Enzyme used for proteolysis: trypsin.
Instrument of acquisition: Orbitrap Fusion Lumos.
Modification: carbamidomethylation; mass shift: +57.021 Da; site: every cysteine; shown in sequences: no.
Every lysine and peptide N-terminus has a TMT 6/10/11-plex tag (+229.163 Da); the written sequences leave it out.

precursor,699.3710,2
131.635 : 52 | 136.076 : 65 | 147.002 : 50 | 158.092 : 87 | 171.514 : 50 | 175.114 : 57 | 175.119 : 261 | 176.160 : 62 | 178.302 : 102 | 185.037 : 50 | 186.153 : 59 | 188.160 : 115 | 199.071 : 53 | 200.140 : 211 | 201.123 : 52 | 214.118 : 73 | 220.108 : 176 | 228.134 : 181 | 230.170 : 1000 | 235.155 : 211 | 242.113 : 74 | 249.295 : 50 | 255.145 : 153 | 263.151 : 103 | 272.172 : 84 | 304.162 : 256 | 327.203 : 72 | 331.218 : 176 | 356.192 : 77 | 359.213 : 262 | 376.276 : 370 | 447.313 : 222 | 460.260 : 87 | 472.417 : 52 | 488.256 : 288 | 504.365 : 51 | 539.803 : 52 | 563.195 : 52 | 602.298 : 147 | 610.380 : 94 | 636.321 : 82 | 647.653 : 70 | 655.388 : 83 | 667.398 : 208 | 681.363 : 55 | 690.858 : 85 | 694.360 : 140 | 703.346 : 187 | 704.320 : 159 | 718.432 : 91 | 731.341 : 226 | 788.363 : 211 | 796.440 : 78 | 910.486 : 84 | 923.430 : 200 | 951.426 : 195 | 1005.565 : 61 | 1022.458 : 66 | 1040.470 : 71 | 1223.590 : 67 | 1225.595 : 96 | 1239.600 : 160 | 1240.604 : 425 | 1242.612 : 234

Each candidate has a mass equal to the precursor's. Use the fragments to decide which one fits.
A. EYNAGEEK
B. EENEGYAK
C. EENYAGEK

The peptide is EENEGYAK (B).

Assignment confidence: confident
Interpreted peaks: {"376.276": "y1", "447.313": "y2", "610.380": "y3", "667.398": "y4", "796.440": "y5", "910.486": "y6", "359.213": "b1", "488.256": "b2", "602.298": "b3", "731.341": "b4", "788.363": "b5", "951.426": "b6", "1022.458": "b7", "331.218": "a1", "460.260": "a2", "703.346": "a4", "923.430": "a6", "690.858": "precursor-NH3(2+)", "136.076": "imm. Y", "230.170": "cleaved tag"}